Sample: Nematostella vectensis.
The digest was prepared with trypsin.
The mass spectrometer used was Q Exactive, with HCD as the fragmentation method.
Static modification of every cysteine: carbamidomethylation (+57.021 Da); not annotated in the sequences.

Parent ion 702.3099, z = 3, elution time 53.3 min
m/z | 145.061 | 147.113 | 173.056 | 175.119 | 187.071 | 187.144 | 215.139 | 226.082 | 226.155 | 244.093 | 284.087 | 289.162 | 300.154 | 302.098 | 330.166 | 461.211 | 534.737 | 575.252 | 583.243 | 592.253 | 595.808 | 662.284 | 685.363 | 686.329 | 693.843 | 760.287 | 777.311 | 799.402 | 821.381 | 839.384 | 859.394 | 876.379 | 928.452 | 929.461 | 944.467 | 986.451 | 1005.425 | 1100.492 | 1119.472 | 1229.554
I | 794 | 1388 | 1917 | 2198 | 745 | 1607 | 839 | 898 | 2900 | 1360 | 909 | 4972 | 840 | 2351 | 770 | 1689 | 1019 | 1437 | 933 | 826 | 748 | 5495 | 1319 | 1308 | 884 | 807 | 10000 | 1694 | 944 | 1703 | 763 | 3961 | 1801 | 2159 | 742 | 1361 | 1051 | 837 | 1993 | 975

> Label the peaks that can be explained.
175.119 y1; 289.162 y2; 461.211 y4; 575.252 y5; 662.284 y6; 777.311 y7; 876.379 y8; 1005.425 y9; 1119.472 y10; 173.056 b2; 302.098 b3; 839.384 b8; 986.451 b9; 1100.492 b10; 1229.554 b11; 760.287 y7-NH3; 284.087 b3-H2O; 821.381 b8-H2O; 145.061 a2; 187.071 internal GE; 226.082 internal NE-H2O; 226.155 internal PK; 244.093 internal NE; 685.363 internal PKPNTF

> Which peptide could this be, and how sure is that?
#1 DGEPKPNTFNEVDSNGDNR (prob. 0.99)

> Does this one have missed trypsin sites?
Zero missed sites.